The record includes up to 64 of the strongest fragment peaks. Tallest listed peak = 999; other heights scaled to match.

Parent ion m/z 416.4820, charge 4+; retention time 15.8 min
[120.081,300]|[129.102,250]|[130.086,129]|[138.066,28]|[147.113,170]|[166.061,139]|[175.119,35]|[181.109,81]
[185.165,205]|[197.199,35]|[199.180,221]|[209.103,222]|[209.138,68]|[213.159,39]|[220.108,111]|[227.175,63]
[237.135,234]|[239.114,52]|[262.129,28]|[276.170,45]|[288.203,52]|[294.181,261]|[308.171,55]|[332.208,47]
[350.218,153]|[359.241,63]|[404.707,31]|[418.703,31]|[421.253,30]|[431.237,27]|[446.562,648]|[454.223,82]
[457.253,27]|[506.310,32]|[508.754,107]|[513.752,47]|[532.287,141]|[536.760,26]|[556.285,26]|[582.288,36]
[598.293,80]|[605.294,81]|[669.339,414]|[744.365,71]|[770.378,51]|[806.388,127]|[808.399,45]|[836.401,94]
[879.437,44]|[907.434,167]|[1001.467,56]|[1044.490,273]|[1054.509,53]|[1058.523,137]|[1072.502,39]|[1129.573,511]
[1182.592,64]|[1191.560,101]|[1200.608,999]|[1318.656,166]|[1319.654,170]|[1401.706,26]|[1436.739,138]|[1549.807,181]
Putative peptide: ILVHAAASRPDTHFK 0.99
Intensity explained: 71% | Backbone bonds with an ion: 10 of 14 | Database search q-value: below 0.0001 | Source protein: Translation initiation factor eIF2B subunit alpha (SMACR_01798, A0A8S9A2V9) | Observed mass: 1661.899 Da | Residues the ladder does not order: A6-R9, P10-D11
Labelled peaks:
1200.608 y(11)
446.562 y(12)(3+)
1129.573 y(10)
669.339 y(12)(2+)
120.081 F immonium
294.181 y(2)
129.102 y(1)-18
237.135 int VH
209.103 int HA
199.180 a(2)
185.165 int LV-28
1549.807 y(14)
147.113 y(1)
1319.654 y(12)-18
350.218 int LVH
532.287 y(4)
1436.739 y(13)
130.086 y(1)-17
181.109 int HA-28
744.365 y(6)
209.138 int VH-28
1182.592 y(11)-18
227.175 b(2)
308.171 int VHA
239.114 int TH
276.170 y(2)-18
213.159 int LV
421.253 int LVHA
431.237 y(3)
457.253 b(13)(3+)
556.285 y(10)-18(2+)

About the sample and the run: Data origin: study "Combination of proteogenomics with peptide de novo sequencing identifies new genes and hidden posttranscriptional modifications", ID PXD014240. Source species: Sordaria macrospora. Conditions of this sample: strain: R19027 (wild type); genotype: wild type; genome: PRJNA391581; material: mycelium; time: 7 days; medium: BMM liquid medium; method: trypsin digestion, pH 8. The protein sample was treated with trypsin for digestion.